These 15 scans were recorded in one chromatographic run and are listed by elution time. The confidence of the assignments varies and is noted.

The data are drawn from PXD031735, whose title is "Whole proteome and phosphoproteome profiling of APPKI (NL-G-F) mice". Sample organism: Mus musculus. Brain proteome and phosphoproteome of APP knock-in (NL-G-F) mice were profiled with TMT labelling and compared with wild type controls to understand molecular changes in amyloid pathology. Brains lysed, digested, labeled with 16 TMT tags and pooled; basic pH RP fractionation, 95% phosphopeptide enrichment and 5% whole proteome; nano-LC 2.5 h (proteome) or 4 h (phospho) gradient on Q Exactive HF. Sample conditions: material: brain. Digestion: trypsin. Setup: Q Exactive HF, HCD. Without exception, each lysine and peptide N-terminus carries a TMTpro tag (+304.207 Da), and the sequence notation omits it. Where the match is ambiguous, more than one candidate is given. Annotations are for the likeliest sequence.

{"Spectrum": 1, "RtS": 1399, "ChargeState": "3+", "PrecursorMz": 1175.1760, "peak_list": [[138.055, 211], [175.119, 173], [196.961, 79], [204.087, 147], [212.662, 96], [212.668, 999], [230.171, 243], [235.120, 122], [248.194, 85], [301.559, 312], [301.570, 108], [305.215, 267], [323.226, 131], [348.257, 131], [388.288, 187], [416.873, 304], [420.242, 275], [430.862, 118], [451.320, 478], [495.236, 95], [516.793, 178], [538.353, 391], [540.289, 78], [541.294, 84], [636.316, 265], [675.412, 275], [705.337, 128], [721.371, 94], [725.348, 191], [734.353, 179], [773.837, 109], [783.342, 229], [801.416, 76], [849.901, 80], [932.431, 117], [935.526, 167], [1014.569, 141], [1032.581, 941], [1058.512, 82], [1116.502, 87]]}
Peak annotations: 451.320 (y1), 538.353 (y2), 675.412 (y3), 935.526 (y5), 1032.581 (y6), 516.793 (y6²⁺), 420.242 (b1), 636.316 (b3), 1014.569 (y6-H2O), 705.337 (b4-H3PO4), 495.236 (internal PPYH), 305.215 (cleaved tag)
ID: DTDS(ph)TGSPDRDGM(ox)QPS(ph)PHEPPYHSK isolated at M+1
Confidence: outside chance
Other contenders: DTDS(ph)TGS(ph)PDRDGM(ox)QPSPHEPPYHSK isolated at M+1 (outside chance); DTDSTGS(ph)PDRDGM(ox)QPS(ph)PHEPPYHSK isolated at M+1 (outside chance); DTDST(ph)GSPDRDGM(ox)QPS(ph)PHEPPYHSK isolated at M+1 (outside chance)
Measured neutral mass: 3522.506 Da (M+1 peak)

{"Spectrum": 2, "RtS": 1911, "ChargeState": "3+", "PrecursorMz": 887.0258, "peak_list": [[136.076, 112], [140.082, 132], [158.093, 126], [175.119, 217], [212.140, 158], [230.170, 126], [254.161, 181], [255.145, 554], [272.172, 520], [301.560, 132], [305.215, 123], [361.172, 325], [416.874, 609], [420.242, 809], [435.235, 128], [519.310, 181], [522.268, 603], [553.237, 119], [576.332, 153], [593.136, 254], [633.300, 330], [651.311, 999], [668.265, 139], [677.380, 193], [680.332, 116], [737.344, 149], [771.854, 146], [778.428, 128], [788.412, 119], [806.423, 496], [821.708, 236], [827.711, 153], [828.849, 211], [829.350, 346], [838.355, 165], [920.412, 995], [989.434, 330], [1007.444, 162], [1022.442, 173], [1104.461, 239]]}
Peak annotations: 175.119 (y1), 272.172 (y2), 435.235 (y3), 522.268 (y4), 651.311 (y5), 920.412 (y8), 420.242 (b1), 519.310 (b2), 576.332 (b3), 677.380 (b4), 806.423 (b5), 158.093 (y1-NH3), 254.161 (y2-H2O), 255.145 (y2-NH3), 633.300 (y5-H2O), 989.434 (y9-H3PO4), 1104.461 (y10-H3PO4), 788.412 (b5-H2O), 737.344 (b11-H3PO4²⁺), 778.428 (a5), 136.076 (immonium Y), 305.215 (cleaved tag)
ID: DVGTEPRS(ph)DDDS(ph)PGDESYPR isolated at M+1
Confidence: secure
Measured neutral mass: 2658.056 Da (M+1 peak)
Stretches of unproven order: P6-S12, P13-D15

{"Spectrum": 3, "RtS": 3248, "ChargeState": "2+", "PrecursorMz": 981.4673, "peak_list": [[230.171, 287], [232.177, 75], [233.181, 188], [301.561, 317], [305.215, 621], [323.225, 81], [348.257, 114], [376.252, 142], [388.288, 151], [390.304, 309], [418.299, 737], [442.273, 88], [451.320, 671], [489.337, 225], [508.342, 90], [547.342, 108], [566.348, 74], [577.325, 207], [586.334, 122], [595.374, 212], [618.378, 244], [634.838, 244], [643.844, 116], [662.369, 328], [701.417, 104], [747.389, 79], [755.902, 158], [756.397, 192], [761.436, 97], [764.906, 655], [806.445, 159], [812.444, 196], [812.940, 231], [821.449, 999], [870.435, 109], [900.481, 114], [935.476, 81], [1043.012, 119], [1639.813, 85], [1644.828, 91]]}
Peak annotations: 451.320 (y1), 566.348 (y2), 418.299 (b1), 489.337 (b2), 618.378 (b3), 935.476 (y7-H3PO4), 701.417 (b4-CH4SO), 390.304 (a1), 305.215 (cleaved tag)
ID: LAEM(ox)YGGGES(ph)DK isolated at M+1
Confidence: favoured
Other contenders: LAEM(ox)Y(ph)GGGESDK isolated at M+1 (outside chance)
Measured neutral mass: 1960.920 Da (M+1 peak)

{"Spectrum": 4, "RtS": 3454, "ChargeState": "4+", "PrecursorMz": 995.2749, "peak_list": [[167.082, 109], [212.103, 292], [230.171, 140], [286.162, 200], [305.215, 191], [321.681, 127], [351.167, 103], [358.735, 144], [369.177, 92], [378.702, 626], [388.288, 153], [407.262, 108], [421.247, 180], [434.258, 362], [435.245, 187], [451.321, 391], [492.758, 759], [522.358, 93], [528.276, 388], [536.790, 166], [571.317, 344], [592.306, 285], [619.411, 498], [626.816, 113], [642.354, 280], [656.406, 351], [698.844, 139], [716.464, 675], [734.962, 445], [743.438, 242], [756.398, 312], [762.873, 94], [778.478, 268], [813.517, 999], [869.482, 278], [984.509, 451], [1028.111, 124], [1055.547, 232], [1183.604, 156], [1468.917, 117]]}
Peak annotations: 451.321 (y1), 522.358 (y2), 619.411 (y3), 716.464 (y4), 358.735 (y4²⁺), 813.517 (y5), 407.262 (y5²⁺), 434.258 (b1), 571.317 (b2), 286.162 (b2²⁺), 642.354 (b3), 321.681 (b3²⁺), 756.398 (b4), 378.702 (b4²⁺), 869.482 (b5), 435.245 (b5²⁺), 984.509 (b6), 492.758 (b6²⁺), 1055.547 (b7), 528.276 (b7²⁺), 1183.604 (b8), 592.306 (b8²⁺), 1468.917 (y9-H3PO4), 734.962 (y9-H3PO4²⁺), 778.478 (y10-H3PO4²⁺), 1028.111 (y15-H3PO4²⁺), 626.816 (b9-H2O²⁺), 698.844 (b11-H2O²⁺), 762.873 (b12-H2O²⁺), 212.103 (internal PN), 305.215 (cleaved tag)
ID: EHANIDAQSGSQAPNPSTTISPGKS(ph)PPPAK isolated at M+1
Confidence: probable
Measured neutral mass: 3977.070 Da (M+1 peak)
Stretches of unproven order: S9-S25

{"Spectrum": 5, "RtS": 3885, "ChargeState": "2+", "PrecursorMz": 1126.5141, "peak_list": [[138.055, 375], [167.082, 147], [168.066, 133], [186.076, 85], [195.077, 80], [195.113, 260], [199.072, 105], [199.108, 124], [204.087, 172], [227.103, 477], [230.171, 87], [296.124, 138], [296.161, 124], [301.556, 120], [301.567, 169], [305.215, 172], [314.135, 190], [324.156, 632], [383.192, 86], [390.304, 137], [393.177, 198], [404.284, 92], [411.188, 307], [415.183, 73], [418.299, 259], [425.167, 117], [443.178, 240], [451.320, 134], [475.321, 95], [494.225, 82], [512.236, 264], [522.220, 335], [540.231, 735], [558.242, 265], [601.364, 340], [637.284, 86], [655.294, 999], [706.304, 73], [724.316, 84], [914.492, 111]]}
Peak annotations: 558.242 (y5), 655.294 (y6), 418.299 (b1), 475.321 (b2), 227.103 (y2-H2O), 314.135 (y3-H2O), 443.178 (y4-H2O), 540.231 (y5-H2O), 637.284 (y6-H2O), 724.316 (y7-H3PO4), 601.364 (b4-H2O), 914.492 (b7-NH3), 390.304 (a1), 195.113 (internal PP), 199.108 (internal PT), 324.156 (internal PPE), 411.188 (internal PPES), 305.215 (cleaved tag)
ID: LGGSPTNGNSAAPS(ph)PPESEP isolated at M+2
Confidence: favoured
Other contenders: LGGSPT(ph)N(deam)GNSAAPSPPESEP isolated at M+1 (outside chance)
Measured neutral mass: 2251.014 Da (M+2 peak)

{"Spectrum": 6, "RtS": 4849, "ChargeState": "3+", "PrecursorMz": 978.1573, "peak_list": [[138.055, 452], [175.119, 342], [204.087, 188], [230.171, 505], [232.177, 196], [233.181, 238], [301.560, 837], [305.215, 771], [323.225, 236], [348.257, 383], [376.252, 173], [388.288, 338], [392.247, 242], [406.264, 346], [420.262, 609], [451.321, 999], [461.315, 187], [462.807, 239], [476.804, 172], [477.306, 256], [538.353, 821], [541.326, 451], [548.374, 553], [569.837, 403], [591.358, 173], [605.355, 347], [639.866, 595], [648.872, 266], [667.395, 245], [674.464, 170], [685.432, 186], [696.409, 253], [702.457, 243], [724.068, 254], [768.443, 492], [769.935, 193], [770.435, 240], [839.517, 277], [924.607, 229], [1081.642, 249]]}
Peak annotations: 451.321 (y1), 538.353 (y2), 667.395 (y3), 768.443 (y4), 461.315 (b1), 702.457 (b3), 839.517 (b4), 420.262 (b4²⁺), 476.804 (b5²⁺), 1081.642 (b6), 541.326 (b6²⁺), 569.837 (b7²⁺), 605.355 (b8²⁺), 648.872 (b9²⁺), 769.935 (b11²⁺), 685.432 (b3-NH3), 639.866 (b9-H2O²⁺), 696.409 (b10-H2O²⁺), 674.464 (a3), 305.215 (cleaved tag), 477.306 (b5²⁺ isotope), 770.435 (b11²⁺ isotope)
ID: RQLHIEGASLELS(ph)DDDTESK isolated at M+1
Confidence: favoured
Other contenders: RQLHIEGAS(ph)LELSDDDTESK isolated at M+1 (outside chance)
Measured neutral mass: 2931.450 Da (M+1 peak)

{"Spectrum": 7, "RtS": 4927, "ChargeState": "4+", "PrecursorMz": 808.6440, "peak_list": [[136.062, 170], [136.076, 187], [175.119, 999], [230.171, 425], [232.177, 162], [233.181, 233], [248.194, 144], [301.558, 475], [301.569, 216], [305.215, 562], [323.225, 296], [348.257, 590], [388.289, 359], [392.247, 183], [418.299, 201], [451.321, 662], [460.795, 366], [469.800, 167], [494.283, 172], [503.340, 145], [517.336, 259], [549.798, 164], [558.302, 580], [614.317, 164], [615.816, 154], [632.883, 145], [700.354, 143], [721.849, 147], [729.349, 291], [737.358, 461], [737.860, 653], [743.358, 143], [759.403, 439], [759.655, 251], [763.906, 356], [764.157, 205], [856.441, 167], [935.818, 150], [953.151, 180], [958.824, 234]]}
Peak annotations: 175.119 (y1), 558.302 (y8²⁺), 615.816 (y9²⁺), 737.358 (y11²⁺), 614.317 (y4-NH3), 743.358 (y5-NH3), 856.441 (y6-NH3), 549.798 (y8-NH3²⁺), 460.795 (b3-H3PO4²⁺), 517.336 (b4-H3PO4²⁺), 136.076 (immonium Y), 305.215 (cleaved tag), 737.860 (y11²⁺ isotope)
ID: KNS(ph)IT(ph)EISDNEDELLEYHRR isolated at M+2
Confidence: uncertain
Other contenders: KNS(ph)ITEIS(ph)DNEDELLEYHRR isolated at M+2 (outside chance); KNSIT(ph)EIS(ph)DNEDELLEYHRR isolated at M+2 (outside chance)
Measured neutral mass: 3230.547 Da (M+2 peak)

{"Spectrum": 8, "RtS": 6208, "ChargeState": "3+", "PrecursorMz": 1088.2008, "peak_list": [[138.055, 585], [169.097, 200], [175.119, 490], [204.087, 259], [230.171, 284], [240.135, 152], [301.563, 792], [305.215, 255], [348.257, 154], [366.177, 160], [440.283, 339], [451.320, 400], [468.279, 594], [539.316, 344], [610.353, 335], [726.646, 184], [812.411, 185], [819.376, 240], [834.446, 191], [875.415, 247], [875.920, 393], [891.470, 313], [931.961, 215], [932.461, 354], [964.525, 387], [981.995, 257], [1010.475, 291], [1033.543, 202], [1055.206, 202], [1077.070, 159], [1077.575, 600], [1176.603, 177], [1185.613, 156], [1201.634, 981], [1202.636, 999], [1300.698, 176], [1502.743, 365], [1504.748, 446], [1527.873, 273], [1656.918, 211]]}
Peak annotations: 175.119 (y1), 834.446 (y7), 891.470 (y8), 1033.543 (y10), 1201.634 (y12), 1300.698 (y13), 1077.070 (y20²⁺), 468.279 (b1), 539.316 (b2), 610.353 (b3), 812.411 (b5), 1010.475 (b7-H3PO4), 875.415 (b13-H3PO4²⁺), 931.961 (b14-H3PO4²⁺), 440.283 (a1), 240.135 (internal PAA), 305.215 (cleaved tag), 875.920 (b13-H3PO4²⁺ isotope), 932.461 (b14-H3PO4²⁺ isotope), 1077.575 (y20²⁺ isotope), 1202.636 (y12 isotope)
ID: YAASDS(ph)EPERDELLVPAAAGPYATVQR isolated at M+2
Confidence: probable
Other contenders: YAAS(ph)DSEPERDELLVPAAAGPYATVQR isolated at M+2 (outside chance)
Measured neutral mass: 3261.581 Da (M+2 peak)
Stretches of unproven order: S4-D5, S6-E7, P8-L14, P16-A17, P21-Q26

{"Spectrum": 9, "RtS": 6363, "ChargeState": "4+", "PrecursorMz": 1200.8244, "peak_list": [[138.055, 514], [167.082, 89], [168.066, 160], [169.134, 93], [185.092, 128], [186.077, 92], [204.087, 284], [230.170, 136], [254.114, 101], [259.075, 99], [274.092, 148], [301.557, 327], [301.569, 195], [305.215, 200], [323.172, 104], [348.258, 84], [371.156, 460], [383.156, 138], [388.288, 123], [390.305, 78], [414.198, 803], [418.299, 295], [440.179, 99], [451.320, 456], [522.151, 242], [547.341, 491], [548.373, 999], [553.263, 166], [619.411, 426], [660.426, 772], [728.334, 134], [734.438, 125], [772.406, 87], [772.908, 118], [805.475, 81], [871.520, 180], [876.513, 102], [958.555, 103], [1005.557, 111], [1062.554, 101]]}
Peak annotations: 451.320 (y1), 548.373 (y2), 619.411 (y3), 734.438 (y4), 805.475 (y5), 876.513 (y6), 1005.557 (y7), 418.299 (b1), 547.341 (b2), 660.426 (b3), 871.520 (b5), 958.555 (b6), 390.305 (a1), 167.082 (internal PS-H2O), 185.092 (internal PS), 305.215 (cleaved tag)
ID: IELPNSTS(ph)TEVEM(ox)TPSSEASEPVQN(deam)GNLSHNIEAADAPK isolated at M+1
Confidence: uncertain
Other contenders: IELPNSTS(ph)TEVEM(ox)TPSSEASEPVQNGN(deam)LSHNIEAADAPK isolated at M+1 (outside chance); IELPNSTS(ph)TEVEM(ox)TPSSEASEPVQNGNLSHN(deam)IEAADAPK isolated at M+1 (outside chance); IELPNSTSTEVEM(ox)T(ph)PSSEASEPVQNGNLSHNIEAADAPK isolated at M+2 (outside chance)
Measured neutral mass: 4799.268 Da (M+1 peak)

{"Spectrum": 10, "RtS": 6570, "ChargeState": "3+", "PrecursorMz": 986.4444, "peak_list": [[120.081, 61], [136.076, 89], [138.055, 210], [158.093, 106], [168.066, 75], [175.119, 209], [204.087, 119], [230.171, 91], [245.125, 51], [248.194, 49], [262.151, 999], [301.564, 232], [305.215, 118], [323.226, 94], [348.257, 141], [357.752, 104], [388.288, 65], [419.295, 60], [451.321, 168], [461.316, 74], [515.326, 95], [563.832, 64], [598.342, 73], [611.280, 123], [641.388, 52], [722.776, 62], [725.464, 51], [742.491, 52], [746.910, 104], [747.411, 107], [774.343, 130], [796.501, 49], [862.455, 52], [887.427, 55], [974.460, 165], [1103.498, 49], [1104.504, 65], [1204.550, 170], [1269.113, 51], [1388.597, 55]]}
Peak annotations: 175.119 (y1), 262.151 (y2), 611.280 (y5), 774.343 (y6), 887.427 (y7), 974.460 (y8), 1103.498 (y9), 1204.550 (y10), 461.316 (b1), 742.491 (b4), 158.093 (y1-NH3), 245.125 (y2-NH3), 1388.597 (y12-H3PO4), 515.326 (b2-NH3), 725.464 (b4-NH3), 796.501 (b5-NH3), 120.081 (immonium F), 136.076 (immonium Y), 305.215 (cleaved tag), 1104.504 (y9 isotope)
ID: RAPLATM(ox)ES(ph)LS(ph)DTESLYSFDSR isolated at M+1
Confidence: uncertain
Other contenders: RAPLAT(ph)M(ox)ESLS(ph)DTESLYSFDSR isolated at M+1 (uncertain); RAPLAT(ph)M(ox)ES(ph)LSDTESLYSFDSR isolated at M+1 (outside chance)
Measured neutral mass: 2956.311 Da (M+1 peak)

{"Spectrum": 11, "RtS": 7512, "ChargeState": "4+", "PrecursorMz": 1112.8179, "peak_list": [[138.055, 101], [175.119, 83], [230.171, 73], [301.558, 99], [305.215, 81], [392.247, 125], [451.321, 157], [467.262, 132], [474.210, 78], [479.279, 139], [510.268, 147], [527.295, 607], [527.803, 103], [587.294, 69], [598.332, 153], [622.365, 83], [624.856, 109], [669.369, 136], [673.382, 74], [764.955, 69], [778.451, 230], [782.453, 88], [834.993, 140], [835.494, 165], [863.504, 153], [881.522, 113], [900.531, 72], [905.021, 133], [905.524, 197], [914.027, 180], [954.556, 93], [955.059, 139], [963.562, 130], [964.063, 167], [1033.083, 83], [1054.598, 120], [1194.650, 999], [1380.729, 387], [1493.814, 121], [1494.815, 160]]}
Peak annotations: 175.119 (y1), 527.295 (y5), 598.332 (y6), 669.369 (y7), 782.453 (y8), 881.522 (y9), 1194.650 (y12), 1380.729 (y13), 1493.814 (y14), 392.247 (b1), 479.279 (b2), 673.382 (b4), 1054.598 (b7), 527.803 (b7²⁺), 624.856 (b9²⁺), 778.451 (b12²⁺), 834.993 (b13²⁺), 863.504 (b14²⁺), 914.027 (b15²⁺), 963.562 (b16²⁺), 510.268 (y5-NH3), 905.021 (b15-H2O²⁺), 954.556 (b16-H2O²⁺), 305.215 (cleaved tag), 835.494 (b13²⁺ isotope), 905.524 (b15-H2O²⁺ isotope), 955.059 (b16-H2O²⁺ isotope), 964.063 (b16²⁺ isotope), 1494.815 (y14 isotope)
ID: SSPPRPQPPPPLLGTVSS(ph)PSSS(ph)PTHLWPSEVIAAPPSAR isolated at M+2
Confidence: outside chance
Other contenders: SSPPRPQPPPPLLGTVSSPSS(ph)S(ph)PTHLWPSEVIAAPPSAR isolated at M+2 (outside chance); SSPPRPQPPPPLLGTVSSPS(ph)SS(ph)PTHLWPSEVIAAPPSAR isolated at M+2 (outside chance); SSPPRPQPPPPLLGTVSS(ph)PSS(ph)SPTHLWPSEVIAAPPSAR isolated at M+2 (outside chance)
Measured neutral mass: 4447.242 Da (M+2 peak)

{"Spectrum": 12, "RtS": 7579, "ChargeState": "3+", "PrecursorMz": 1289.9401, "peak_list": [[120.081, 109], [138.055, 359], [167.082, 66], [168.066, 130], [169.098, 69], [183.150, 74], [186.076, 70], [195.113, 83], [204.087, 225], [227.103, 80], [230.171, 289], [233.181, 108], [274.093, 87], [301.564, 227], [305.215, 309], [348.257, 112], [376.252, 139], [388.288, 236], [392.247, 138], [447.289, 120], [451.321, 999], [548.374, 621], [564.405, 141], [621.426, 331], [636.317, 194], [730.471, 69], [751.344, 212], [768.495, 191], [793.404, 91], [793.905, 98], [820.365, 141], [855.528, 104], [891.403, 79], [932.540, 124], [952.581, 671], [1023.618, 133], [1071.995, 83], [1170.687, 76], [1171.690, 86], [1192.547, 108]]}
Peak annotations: 451.321 (y1), 564.405 (y2), 621.426 (y3), 768.495 (y4), 855.528 (y5), 952.581 (y6), 1023.618 (y7), 1170.687 (y8), 392.247 (b1), 636.317 (b3), 751.344 (b4), 820.365 (b5-H3PO4), 891.403 (b6-H3PO4), 793.404 (b9-H3PO4²⁺), 169.098 (internal AP), 120.081 (immonium F), 305.215 (cleaved tag), 793.905 (b9-H3PO4²⁺ isotope), 1171.690 (y8 isotope)
ID: SEDDS(ph)AKFDSNEEDTAS(ph)VFAPSFGLK isolated at M+2
Confidence: uncertain
Other contenders: SEDDS(ph)AKFDS(ph)NEEDTASVFAPSFGLK isolated at M+2 (outside chance); SEDDS(ph)AKFDSNEEDT(ph)ASVFAPSFGLK isolated at M+2 (outside chance)
Measured neutral mass: 3866.798 Da (M+2 peak)

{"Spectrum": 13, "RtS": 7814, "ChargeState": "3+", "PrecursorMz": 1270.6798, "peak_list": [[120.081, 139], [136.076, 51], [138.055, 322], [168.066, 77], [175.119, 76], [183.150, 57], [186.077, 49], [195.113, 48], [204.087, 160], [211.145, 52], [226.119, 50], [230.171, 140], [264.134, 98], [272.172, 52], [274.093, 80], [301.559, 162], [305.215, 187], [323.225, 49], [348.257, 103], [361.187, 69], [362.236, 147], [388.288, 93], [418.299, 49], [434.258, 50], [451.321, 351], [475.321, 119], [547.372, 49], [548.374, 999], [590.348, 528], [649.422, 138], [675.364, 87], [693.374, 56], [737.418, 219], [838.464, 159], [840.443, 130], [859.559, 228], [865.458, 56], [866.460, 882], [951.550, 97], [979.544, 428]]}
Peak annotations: 451.321 (y1), 548.374 (y2), 649.422 (y3), 859.559 (y5), 362.236 (b1), 475.321 (b2), 590.348 (b3), 737.418 (b4), 866.460 (b5), 979.544 (b6), 838.464 (a5), 951.550 (a6), 183.150 (internal IP-CO), 195.113 (internal PP), 211.145 (internal IP), 226.119 (internal GPA), 120.081 (immonium F), 305.215 (cleaved tag)
ID: GLDFEIPPPSPPLNLHELSGPAEGT(ph)PLTPK isolated at M+1
Confidence: favoured
Other contenders: GLDFEIPPPS(ph)PPLNLHELSGPAEGTPLTPK isolated at M+1 (outside chance); GLDFEIPPPSPPLNLHELS(ph)GPAEGTPLTPK isolated at M+1 (outside chance)
Measured neutral mass: 3809.018 Da (M+1 peak)

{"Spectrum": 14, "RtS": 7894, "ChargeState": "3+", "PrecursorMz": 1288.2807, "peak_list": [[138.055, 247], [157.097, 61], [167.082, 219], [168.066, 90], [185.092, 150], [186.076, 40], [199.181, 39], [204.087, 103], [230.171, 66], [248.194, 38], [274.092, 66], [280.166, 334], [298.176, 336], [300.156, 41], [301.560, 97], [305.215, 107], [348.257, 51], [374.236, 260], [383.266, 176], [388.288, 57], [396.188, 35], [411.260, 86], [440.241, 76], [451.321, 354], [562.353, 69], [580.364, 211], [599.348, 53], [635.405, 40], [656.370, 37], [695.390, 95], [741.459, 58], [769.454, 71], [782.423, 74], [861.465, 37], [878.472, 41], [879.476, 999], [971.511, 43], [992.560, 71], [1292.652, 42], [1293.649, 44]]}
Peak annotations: 451.321 (y1), 580.364 (y2), 695.390 (y3), 782.423 (y4), 879.476 (y5), 440.241 (y5²⁺), 992.560 (y6), 562.353 (y2-H2O), 861.465 (y5-H2O), 599.348 (b3-H3PO4), 656.370 (b4-H3PO4), 769.454 (b5-H3PO4), 971.511 (b7-H3PO4), 1292.652 (b10-H3PO4), 157.097 (internal PS-CO), 167.082 (internal PS-H2O), 185.092 (internal PS), 280.166 (internal IPS-H2O), 298.176 (internal IPS), 300.156 (internal LGE), 411.260 (internal LIPS), 305.215 (cleaved tag), 1293.649 (b10-H3PO4 isotope)
ID: S(ph)PQGLSDTGYSSDGISGSLGEIPS(ph)LIPSDEK isolated at M+1
Confidence: outside chance
Other contenders: S(ph)PQGLSDTGYSSDGISGS(ph)LGEIPSLIPSDEK isolated at M+1 (outside chance); S(ph)PQGLSDTGYSSDGIS(ph)GSLGEIPSLIPSDEK isolated at M+1 (outside chance); S(ph)PQGLSDTGYSS(ph)DGISGSLGEIPSLIPSDEK isolated at M+1 (outside chance)
Measured neutral mass: 3861.820 Da (M+1 peak)

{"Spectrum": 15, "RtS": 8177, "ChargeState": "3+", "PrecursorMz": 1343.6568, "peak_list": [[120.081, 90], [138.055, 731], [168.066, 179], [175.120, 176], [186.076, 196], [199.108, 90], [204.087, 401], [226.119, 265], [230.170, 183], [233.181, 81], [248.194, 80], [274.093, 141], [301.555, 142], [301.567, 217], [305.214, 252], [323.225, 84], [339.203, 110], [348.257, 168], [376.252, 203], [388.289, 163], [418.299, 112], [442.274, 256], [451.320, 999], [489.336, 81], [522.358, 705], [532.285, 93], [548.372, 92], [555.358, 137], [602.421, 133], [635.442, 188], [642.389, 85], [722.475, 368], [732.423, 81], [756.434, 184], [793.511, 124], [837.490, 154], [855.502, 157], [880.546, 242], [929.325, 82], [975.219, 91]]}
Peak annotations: 451.320 (y1), 522.358 (y2), 635.442 (y3), 722.475 (y4), 793.511 (y5), 880.546 (y6), 442.274 (b1), 555.358 (b2), 642.389 (b3), 756.434 (b4), 855.502 (b5), 837.490 (b5-H2O), 226.119 (internal PQ), 339.203 (internal PQL), 305.214 (cleaved tag)
ID: HLSNVS(ph)STGSIDM(ox)VDS(ph)PQLATLADEVSASLAK isolated at M+1
Confidence: outside chance
Other contenders: HLSNVSS(ph)TGSIDM(ox)VDS(ph)PQLATLADEVSASLAK isolated at M+1 (outside chance); HLSNVSSTGS(ph)IDM(ox)VDS(ph)PQLATLADEVSASLAK isolated at M+1 (outside chance); HLSNVSST(ph)GSIDM(ox)VDS(ph)PQLATLADEVSASLAK isolated at M+1 (outside chance)
Measured neutral mass: 4027.949 Da (M+1 peak)